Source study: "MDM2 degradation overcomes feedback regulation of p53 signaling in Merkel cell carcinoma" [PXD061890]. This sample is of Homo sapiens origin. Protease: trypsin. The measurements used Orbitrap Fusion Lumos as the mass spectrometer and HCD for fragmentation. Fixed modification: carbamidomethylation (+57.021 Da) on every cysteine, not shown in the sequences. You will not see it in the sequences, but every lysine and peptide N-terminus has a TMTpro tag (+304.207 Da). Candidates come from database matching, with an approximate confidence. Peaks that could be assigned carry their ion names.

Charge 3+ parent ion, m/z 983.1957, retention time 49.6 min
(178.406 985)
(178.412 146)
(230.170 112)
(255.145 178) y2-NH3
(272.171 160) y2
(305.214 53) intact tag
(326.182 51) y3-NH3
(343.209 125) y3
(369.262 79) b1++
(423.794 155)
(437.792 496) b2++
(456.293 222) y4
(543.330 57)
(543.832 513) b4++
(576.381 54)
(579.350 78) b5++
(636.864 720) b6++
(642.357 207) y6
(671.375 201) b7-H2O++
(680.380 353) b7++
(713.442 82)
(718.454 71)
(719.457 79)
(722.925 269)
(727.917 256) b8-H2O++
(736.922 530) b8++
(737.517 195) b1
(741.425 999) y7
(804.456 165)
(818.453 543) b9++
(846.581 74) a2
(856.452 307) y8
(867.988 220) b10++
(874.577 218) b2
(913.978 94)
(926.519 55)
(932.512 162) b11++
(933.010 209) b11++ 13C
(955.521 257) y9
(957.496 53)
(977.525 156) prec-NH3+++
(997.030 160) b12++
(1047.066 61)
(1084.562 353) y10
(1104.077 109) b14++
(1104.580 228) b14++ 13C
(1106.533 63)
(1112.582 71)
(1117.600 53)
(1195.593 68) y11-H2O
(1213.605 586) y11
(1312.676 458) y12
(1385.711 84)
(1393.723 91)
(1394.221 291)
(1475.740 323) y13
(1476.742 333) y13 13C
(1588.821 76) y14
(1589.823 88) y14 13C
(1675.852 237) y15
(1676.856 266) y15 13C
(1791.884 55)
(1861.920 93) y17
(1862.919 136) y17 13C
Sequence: KHPDADSLYVEEVDVGEIAPR
Confidence: high, 99%
Competing matches: none found
Modifications: only the fixed ones
Elemental formula: C118[13C]14H209N29[15N]4O42
Mass error: +2.3 ppm
Bond coverage: 17 of 20
Source protein: Aminoacyl tRNA synthase complex-interacting multifunctional protein 1 (AIMP1, Q12904)
Species: Homo sapiens
Residues whose order the peaks leave open: P3-D4, G16-E17, P20-R21